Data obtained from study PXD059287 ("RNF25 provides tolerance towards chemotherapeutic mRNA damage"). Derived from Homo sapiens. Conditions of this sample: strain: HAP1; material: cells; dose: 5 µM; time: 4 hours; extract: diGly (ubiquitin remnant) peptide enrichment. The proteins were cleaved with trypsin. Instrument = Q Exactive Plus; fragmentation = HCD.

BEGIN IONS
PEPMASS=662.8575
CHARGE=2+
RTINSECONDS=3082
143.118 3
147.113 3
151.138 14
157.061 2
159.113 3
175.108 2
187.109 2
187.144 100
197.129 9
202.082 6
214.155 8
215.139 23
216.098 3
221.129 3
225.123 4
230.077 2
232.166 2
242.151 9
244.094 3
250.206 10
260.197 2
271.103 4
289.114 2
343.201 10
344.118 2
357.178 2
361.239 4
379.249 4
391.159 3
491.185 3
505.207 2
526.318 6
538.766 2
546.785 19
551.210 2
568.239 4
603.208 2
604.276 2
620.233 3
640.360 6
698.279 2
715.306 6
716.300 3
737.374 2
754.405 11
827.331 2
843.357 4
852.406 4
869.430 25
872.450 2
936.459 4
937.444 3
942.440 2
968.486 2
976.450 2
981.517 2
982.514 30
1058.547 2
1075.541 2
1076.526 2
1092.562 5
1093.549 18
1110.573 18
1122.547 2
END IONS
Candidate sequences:
1. TLQLDNNFEVK[Label:2H(4)] (very high, 99%)
Modified residues: a SILAC label on K11
Chemical formula: C58H89[2H]4N15O20
Error: +2.4 ppm
Intensity explained: 79%
Cleavages seen: 9 of 10
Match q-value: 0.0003
Precursor neutral mass: 1323.700 Da
Ions assigned: 187.14 [a2], 982.51 [y8], 869.43 [y7], 215.14 [b2], 546.79 [y9-H2O^2+], 1110.57 [y9], 1093.55 [y9-NH3], 151.14 [y1], 754.41 [y6], 343.20 [b3], 250.21 [y2], 242.15 [internal LQ], 197.13 [b2-H2O], 214.16 [internal LQ-CO], 202.08 [internal DN-CO], 526.32 [y4], 640.36 [y5], 1092.56 [y9-H2O], 361.24 [y3-H2O], 379.25 [y3], 852.41 [y7-NH3], 391.16 [internal NFE], 491.19 [internal DNNF], 230.08 [internal DN], 344.12 [internal DNN], 357.18 [internal QLD], 737.37 [y6-NH3], 505.21 [internal NNFE]